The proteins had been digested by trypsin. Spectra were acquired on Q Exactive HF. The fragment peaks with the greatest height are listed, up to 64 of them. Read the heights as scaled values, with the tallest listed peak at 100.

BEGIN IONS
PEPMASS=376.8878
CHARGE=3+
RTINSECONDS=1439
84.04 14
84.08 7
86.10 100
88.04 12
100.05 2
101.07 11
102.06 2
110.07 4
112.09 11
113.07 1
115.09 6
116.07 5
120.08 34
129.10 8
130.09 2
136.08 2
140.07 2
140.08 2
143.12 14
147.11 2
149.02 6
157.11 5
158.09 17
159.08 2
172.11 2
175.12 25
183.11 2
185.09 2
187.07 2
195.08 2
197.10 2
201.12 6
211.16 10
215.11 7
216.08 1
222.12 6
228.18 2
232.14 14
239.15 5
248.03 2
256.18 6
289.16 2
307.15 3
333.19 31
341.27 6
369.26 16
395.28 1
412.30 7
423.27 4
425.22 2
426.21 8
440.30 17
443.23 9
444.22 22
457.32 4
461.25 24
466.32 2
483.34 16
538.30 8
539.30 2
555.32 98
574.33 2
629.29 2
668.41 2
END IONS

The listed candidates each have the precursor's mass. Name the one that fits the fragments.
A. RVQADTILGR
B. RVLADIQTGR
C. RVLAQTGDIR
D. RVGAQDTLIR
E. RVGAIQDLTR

RVLADIQTGR, candidate B. Matched b and y ions: 3 for A, 10 for B, 4 for C, 2 for D and 2 for E.

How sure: very high, 99%
Peak labels: 84.04 imm Q-NH3; 86.10 imm L/I; 88.04 imm D; 101.07 imm Q; 112.09 imm R-NH3; 120.08 b2-NH3^2; 157.11 y1-H2O; 158.09 y1-NH3; 159.08 int. TG; 175.12 y1; 187.07 int. AD; 215.11 y2-NH3; 222.12 y4-H2O^2; 228.18 a2; 232.14 y2; 239.15 b2-NH3; 256.18 b2; 333.19 y3; 341.27 a3; 369.26 b3; 412.30 a4; 423.27 b4-NH3; 440.30 b4; 443.23 y4-H2O; 444.22 y4-NH3; 461.25 y4; 538.30 b5-NH3; 555.32 b5; 574.33 y5; 668.41 b6